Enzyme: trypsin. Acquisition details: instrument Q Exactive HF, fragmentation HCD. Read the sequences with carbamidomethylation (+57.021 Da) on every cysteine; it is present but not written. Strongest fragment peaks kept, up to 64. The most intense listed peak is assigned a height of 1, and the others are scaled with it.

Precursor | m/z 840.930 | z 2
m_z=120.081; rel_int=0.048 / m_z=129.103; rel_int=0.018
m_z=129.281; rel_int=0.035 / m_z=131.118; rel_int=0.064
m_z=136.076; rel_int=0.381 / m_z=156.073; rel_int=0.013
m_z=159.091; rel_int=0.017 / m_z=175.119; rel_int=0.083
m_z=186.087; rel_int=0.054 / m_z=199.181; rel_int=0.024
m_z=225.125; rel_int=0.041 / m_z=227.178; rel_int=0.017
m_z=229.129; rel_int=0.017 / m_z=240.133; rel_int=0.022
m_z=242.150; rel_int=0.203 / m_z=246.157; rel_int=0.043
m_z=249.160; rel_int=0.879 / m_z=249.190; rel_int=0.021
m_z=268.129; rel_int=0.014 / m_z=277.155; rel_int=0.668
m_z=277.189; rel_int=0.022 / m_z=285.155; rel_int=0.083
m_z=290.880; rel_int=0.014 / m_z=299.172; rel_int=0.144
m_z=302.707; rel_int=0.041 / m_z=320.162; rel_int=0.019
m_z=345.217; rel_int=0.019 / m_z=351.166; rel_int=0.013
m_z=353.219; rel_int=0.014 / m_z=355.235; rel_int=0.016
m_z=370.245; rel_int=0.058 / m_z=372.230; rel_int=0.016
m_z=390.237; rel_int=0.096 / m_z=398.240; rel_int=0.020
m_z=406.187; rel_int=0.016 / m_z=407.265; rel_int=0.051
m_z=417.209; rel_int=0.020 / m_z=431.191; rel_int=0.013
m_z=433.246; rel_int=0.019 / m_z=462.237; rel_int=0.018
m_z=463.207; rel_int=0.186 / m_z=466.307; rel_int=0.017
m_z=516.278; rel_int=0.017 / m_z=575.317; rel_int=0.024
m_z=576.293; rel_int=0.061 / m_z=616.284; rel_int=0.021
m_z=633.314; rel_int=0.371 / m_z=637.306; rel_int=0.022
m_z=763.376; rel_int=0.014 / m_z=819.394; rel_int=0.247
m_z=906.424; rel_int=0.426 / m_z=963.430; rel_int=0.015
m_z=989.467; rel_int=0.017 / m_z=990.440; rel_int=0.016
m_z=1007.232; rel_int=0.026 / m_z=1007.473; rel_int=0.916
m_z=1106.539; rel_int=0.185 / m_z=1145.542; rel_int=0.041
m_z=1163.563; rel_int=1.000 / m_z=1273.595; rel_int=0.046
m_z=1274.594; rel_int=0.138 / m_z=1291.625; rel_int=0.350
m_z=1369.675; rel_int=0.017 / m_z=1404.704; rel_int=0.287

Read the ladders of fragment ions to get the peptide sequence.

The precursor ion (m/z 840.930, charge 2+) has a neutral mass of 1679.845 Da.

y series (read from the C-terminus; start 19.018, water plus a proton):
y1 175.119: +156.101 = R
y2 246.157: +71.038 = A
y3 406.187: +160.030 = C(+57.02)
y4 463.207: +57.020 = G
y5 576.293: +113.086 = L/I
y6 633.314: +57.021 = G
y7 819.394: +186.080 = W
y8 906.424: +87.030 = S
y9 1007.473: +101.049 = T
y10 1106.539: +99.066 = V
y11 1163.563: +57.024 = G
y12 1291.625: +128.062 = Q
y13 1404.704: +113.079 = L/I
What is left from the last y ion to MH+: 276.15 = a gap that fits L/I + Y (order open)

Beginning at a proton (1.007), read the b ions from the N-terminus:
b2 277.155: +276.148 = a gap that fits L/I + Y (order open)
b3 390.237: +113.082 = L/I
b5 575.317: +185.080 = a gap that fits A + N, or G + Q (order open)

These singly charged ions give only part of the sequence: (276.148 Da)LQGVTSWGLGCAR. L stands for leucine or isoleucine, which have the same mass.

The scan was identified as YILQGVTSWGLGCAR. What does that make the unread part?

YI accounts for the 276.148 gap (calc. 276.147).
The whole peptide comes to 1679.845 Da, against 1679.845 measured.

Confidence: 99%
Ions assigned: 1163.56 (y11), 1007.47 (y9), 249.16 (a2), 277.16 (b2), 906.42 (y8), 136.08 (imm. Y), 633.31 (y6), 1291.63 (y12), 1404.70 (y13), 819.39 (y7), 242.15 (internal LQ), 463.21 (y4), 1106.54 (y10), 299.17 (internal LQG), 1274.59 (y12-17), 390.24 (b3), 285.16 (internal QGV), 175.12 (y1), 576.29 (y5), 186.09 (internal QG), 246.16 (y2), 199.18 (internal IL-28), 575.32 (b5), 637.31 (y12-18(2+)), 616.28 (y6-17), 398.24 (internal LQGV), 229.13 (y2-17), 159.09 (imm. W), 227.18 (internal IL), 989.47 (y9-18), 990.44 (y9-17), 372.23 (b3-18), 406.19 (y3), 355.24 (internal ILQ)